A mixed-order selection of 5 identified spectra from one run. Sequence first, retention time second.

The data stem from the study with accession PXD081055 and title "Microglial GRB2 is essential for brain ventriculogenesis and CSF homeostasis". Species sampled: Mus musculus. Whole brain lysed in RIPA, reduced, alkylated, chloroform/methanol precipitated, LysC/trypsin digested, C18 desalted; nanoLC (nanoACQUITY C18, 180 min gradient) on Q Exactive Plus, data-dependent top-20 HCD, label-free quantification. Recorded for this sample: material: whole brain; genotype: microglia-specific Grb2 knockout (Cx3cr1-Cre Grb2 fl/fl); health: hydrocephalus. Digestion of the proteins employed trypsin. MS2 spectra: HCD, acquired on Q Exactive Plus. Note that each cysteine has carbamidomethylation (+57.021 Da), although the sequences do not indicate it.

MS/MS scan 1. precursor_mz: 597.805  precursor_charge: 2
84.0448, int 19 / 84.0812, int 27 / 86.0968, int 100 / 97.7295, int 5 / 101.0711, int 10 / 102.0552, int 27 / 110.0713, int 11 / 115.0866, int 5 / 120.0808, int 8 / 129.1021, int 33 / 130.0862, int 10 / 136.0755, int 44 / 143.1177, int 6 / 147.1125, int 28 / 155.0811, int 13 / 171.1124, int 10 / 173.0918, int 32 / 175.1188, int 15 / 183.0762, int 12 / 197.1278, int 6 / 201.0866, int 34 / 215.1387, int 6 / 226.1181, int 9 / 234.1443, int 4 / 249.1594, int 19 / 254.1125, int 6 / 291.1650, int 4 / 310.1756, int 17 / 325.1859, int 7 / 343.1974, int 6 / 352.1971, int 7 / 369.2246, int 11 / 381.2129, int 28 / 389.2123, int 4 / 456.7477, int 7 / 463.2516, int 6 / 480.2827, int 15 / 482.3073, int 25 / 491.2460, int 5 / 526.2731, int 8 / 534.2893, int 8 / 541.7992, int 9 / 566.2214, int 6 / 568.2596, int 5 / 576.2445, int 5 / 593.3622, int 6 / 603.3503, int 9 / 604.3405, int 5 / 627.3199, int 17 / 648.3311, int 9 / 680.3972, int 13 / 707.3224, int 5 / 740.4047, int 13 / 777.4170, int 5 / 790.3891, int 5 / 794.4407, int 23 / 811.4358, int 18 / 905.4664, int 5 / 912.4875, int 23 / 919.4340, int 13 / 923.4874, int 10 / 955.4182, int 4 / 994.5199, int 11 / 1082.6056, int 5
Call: EAAENSLVAYK
Est. probability: 99%
Peak annotations:
y(1): 147.1125
y(2): 310.1756
y(3): 381.2129
y(4): 480.2827
y(5): 593.3622
y(6): 680.3972
y(7): 794.4407
y(8): 923.4874
y(9): 994.5199
b(2): 201.0866
y(1)-H2O: 129.1021
y(1)-NH3: 130.0862
y(4)-NH3: 463.2516
y(7)-NH3: 777.4170
y(7)-NH3^2: 389.2123
y(8)-H2O: 905.4664
b(2)-H2O: 183.0762
b(3)-H2O: 254.1125
a(1): 102.0552
a(2): 173.0918
imm E-H2O: 84.0448
imm K-NH3: 84.0812
imm L/I: 86.0968
imm Y: 136.0755
Further peaks fit a co-eluting peptide: IGITAITHQNK (2+, m/z 598.34): b(2) 171.1124, y(4) 526.2731, y(5) 627.3199, y(6) 740.4047, y(7) 811.4358, y(8) 912.4875
Recorded at 48.4 min

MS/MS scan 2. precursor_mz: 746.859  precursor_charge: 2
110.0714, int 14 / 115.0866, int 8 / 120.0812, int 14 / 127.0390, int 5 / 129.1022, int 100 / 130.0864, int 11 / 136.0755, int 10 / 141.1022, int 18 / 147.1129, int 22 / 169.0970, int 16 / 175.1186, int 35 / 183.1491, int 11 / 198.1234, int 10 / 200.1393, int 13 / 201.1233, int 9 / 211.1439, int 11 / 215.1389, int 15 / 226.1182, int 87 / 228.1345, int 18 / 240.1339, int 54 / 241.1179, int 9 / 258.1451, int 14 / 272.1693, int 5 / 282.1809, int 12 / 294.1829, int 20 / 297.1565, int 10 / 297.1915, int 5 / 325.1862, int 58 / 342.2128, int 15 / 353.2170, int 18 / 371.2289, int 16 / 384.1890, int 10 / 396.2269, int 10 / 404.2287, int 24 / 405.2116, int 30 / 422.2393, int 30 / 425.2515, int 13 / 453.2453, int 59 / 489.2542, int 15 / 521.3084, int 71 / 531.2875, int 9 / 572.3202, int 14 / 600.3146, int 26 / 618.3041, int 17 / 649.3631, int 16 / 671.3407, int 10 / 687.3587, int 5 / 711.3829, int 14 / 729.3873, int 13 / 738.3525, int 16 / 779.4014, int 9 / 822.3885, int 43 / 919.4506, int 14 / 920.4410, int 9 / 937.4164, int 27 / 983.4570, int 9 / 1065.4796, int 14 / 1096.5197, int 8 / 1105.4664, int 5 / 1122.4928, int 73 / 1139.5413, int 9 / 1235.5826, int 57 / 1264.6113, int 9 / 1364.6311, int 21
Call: KEIGQDGFEWQR
Est. probability: 90%
Peak annotations:
y(1): 175.1186
y(3): 489.2542
y(4): 618.3041
y(6): 822.3885
y(7): 937.4164
y(8): 1065.4796
y(9): 1122.4928
y(10): 1235.5826
y(11): 1364.6311
b(2): 258.1451
b(3): 371.2289
b(6): 671.3407
y(9)-NH3: 1105.4664
b(2)-H2O: 240.1339
b(2)-NH3: 241.1179
b(3)-H2O: 353.2170
precursor-NH3^2: 738.3525
imm F: 120.0812
Recorded at 64.9 min

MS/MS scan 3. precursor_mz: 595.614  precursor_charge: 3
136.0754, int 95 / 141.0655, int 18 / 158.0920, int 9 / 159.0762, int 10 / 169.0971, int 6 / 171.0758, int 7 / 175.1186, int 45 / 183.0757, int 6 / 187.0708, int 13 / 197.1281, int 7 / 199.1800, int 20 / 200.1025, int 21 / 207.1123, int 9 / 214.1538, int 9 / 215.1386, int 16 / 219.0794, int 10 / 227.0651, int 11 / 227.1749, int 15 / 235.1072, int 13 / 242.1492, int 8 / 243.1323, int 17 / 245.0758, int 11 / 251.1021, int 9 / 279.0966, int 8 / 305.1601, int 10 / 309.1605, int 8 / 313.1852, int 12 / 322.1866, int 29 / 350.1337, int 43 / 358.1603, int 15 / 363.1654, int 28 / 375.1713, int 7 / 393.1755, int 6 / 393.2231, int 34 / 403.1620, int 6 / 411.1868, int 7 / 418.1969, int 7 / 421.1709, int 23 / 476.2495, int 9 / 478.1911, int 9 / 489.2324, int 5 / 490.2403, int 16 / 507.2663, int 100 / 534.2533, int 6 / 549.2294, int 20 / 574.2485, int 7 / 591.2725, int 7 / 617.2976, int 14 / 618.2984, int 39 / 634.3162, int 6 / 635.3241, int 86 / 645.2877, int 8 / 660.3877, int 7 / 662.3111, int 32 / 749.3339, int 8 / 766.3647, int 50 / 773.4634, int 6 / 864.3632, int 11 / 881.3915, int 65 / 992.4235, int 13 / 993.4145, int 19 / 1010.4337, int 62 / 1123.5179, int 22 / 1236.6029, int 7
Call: ADYAQLLEDMQNAFR
Est. probability: 99%
Peak annotations:
y(1): 175.1186
y(2): 322.1866
y(3): 393.2231
y(4): 507.2663
y(5): 635.3241
y(6): 766.3647
y(7): 881.3915
y(8): 1010.4337
y(9): 1123.5179
y(10): 1236.6029
b(2): 187.0708
b(3): 350.1337
b(4): 421.1709
b(5): 549.2294
b(6): 662.3111
y(1)-NH3: 158.0920
y(2)-NH3: 305.1601
y(4)-NH3: 490.2403
y(5)-NH3: 618.2984
y(6)-NH3: 749.3339
y(6)-NH3^2: 375.1713
y(7)-NH3: 864.3632
y(8)-H2O: 992.4235
y(8)-NH3: 993.4145
b(4)-H2O: 403.1620
b(6)-NH3: 645.2877
a(2): 159.0762
a(4): 393.1755
a(6): 634.3162
int. LL-CO: 199.1800
int. AQ: 200.1025
int. YA-CO: 207.1123
int. QL-CO: 214.1538
int. LE-CO: 215.1386
int. ED-H2O: 227.0651
int. LL: 227.1749
int. YA: 235.1072
int. QL: 242.1492
int. LE: 243.1323
int. ED: 245.0758
int. DY-CO: 251.1021
int. DY: 279.0966
int. AQL: 313.1852
int. LED: 358.1603
int. YAQ: 363.1654
int. YAQL: 476.2495
int. DYAQ: 478.1911
imm Y: 136.0754
Recorded at 157.2 min

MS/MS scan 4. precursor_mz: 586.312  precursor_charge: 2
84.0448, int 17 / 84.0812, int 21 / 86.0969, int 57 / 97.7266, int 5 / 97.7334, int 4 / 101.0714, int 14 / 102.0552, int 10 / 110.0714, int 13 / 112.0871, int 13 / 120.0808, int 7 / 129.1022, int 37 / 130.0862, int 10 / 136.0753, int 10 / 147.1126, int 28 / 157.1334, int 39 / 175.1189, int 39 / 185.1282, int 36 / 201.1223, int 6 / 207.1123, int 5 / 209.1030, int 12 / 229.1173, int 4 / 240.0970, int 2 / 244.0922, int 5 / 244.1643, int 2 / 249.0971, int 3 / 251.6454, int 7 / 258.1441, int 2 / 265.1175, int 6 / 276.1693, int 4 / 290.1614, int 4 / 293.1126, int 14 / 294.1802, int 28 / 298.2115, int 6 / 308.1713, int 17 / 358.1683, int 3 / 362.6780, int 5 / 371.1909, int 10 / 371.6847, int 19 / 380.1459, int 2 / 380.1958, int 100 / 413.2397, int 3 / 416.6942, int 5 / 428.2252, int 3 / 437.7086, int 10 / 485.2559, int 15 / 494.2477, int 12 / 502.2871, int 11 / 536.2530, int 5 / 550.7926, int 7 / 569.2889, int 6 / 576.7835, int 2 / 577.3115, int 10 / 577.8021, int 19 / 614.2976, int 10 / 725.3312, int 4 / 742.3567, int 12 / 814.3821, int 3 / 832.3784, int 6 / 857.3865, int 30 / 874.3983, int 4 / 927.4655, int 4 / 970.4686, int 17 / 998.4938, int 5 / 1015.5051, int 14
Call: ALLDQEGNRR
Est. probability: 99%
Peak annotations:
y(1): 175.1189
y(4): 502.2871
y(6)^2: 380.1958
y(7)^2: 437.7086
y(8)^2: 494.2477
y(9)^2: 550.7926
b(2): 185.1282
b(3): 298.2115
b(4): 413.2397
y(4)-NH3: 485.2559
y(5)-NH3: 614.2976
y(6)-NH3: 742.3567
y(6)-H2O^2: 371.1909
y(6)-NH3^2: 371.6847
y(7)-NH3: 857.3865
y(8)-NH3: 970.4686
a(2): 157.1334
precursor-H2O^2: 577.3115
precursor-NH3^2: 577.8021
int. LD-CO: 201.1223
int. LD: 229.1173
int. DQ: 244.0922
imm E-H2O: 84.0448
imm L/I: 86.0969
imm Q: 101.0714
imm E: 102.0552
imm R-NH3: 112.0871
Recorded at 27.0 min

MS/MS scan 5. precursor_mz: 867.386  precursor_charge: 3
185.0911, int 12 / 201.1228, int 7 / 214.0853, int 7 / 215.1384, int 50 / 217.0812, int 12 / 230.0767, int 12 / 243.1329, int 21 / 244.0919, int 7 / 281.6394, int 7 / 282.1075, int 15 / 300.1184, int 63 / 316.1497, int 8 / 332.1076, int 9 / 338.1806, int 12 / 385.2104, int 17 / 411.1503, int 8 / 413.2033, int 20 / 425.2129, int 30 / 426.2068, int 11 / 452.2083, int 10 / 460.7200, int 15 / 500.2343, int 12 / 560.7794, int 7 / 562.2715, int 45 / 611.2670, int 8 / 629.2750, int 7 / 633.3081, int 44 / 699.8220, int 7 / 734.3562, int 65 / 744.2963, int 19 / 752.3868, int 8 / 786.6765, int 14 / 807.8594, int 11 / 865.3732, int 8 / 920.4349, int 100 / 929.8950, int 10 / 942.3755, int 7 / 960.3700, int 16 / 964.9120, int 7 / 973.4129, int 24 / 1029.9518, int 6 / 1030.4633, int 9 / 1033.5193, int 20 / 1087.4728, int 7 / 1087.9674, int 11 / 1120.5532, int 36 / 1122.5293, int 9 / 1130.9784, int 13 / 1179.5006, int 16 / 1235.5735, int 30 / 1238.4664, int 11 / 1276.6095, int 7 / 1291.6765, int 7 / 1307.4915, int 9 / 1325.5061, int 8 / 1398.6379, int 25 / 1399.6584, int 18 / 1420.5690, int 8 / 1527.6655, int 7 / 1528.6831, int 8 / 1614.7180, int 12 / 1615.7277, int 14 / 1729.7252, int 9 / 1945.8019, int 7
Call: LEPSDLSEDSEYDSIWTAHSYR
Est. probability: 99%
Peak annotations:
y(2): 338.1806
y(3): 425.2129
y(4): 562.2715
y(4)^2: 281.6394
y(5): 633.3081
y(6): 734.3562
y(7): 920.4349
y(7)^2: 460.7200
y(8): 1033.5193
y(9): 1120.5532
y(9)^2: 560.7794
y(10): 1235.5735
y(11): 1398.6379
y(11)^2: 699.8220
y(13): 1614.7180
y(13)^2: 807.8594
y(14): 1729.7252
y(14)^2: 865.3732
y(15)^2: 929.8950
y(16): 1945.8019
y(16)^2: 973.4129
y(17)^2: 1029.9518
y(18)^2: 1087.4728
y(19)^2: 1130.9784
y(20)^2: 1179.5006
y(20)^3: 786.6765
b(2): 243.1329
y(7)-NH3^2: 452.2083
a(2): 215.1384
int. PS: 185.0911
int. LS: 201.1228
int. SE: 217.0812
int. PSD-H2O: 282.1075
int. PSD: 300.1184
int. SDL: 316.1497
int. SED: 332.1076
int. PSDL: 413.2033
int. PSDLS: 500.2343
int. PSDLSE: 629.2750
y(18)^2 isotope: 1087.9674
y(13) isotope: 1615.7277
Recorded at 108.8 min